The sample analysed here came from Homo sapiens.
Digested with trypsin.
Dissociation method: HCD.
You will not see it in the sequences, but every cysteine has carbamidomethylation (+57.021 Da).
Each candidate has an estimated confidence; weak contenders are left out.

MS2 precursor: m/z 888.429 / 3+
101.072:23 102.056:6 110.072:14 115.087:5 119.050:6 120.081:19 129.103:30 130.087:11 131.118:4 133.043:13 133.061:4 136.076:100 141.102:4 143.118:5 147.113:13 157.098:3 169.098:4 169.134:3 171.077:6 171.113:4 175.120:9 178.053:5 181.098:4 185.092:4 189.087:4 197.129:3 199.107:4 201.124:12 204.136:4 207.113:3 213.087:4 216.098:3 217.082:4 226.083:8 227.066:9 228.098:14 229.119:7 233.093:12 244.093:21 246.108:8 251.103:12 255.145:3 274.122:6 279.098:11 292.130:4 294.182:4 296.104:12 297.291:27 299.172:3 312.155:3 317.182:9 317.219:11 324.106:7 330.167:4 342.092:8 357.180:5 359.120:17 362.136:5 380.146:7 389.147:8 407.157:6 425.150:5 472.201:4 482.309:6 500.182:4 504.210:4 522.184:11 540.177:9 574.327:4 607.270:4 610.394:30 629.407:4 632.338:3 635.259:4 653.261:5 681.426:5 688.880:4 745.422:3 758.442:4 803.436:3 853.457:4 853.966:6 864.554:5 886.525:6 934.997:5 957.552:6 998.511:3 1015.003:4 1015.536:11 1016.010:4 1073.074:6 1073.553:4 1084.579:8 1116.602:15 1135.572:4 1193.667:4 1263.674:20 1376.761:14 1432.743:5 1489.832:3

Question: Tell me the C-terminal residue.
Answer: Lysine, written K.

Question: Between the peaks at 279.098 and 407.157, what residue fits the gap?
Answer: The gap comes to 128.059. The residue that fits is glutamine (Q), residue mass 128.059.

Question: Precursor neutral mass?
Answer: Computed: 2662.265 Da. Method: (m/z − 1.00728) × 3.

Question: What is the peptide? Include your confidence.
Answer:
* YDQDLCYTDILFTEQERGVGIK - confident, 99%

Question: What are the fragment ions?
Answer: Q immonium (101.072), E immonium (102.056), F immonium (120.081), y(1)-H2O (129.103), y(1)-NH3 (130.087), C(cam) immonium (133.043), Y immonium (136.076), y(1) (147.113), a(2) (251.103), b(2) (279.098), int TDI-H2O (312.155), y(3) (317.219), int TDI (330.167), int QDL (357.180), int DQD (359.120), int YTD-H2O (362.136), int YTD (380.146), b(3)-H2O (389.147), b(3) (407.157), int CYT (425.150), int DQDL (472.201), b(4) (522.184), int CYTD (540.177), a(5) (607.270), y(6) (629.407), y(11)++ (632.338), b(5) (635.259), y(12)++ (688.880), y(13)++ (745.422), y(7) (758.442), y(15)++ (853.457), y(15)++ iso1 (853.966), y(8) (886.525), y(16)++ (934.997), y(9)-NH3 (998.511), y(17)++ (1015.003), y(9) (1015.536), y(10) (1116.602), y(11) (1263.674), y(12) (1376.761), y(13) (1489.832)

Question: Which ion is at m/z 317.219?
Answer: m/z 317.219 is y(3): the last 3 residues (GIK), charge 1+.

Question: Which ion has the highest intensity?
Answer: m/z: 136.076 | Ion: Y immonium | Description: the immonium ion of tyrosine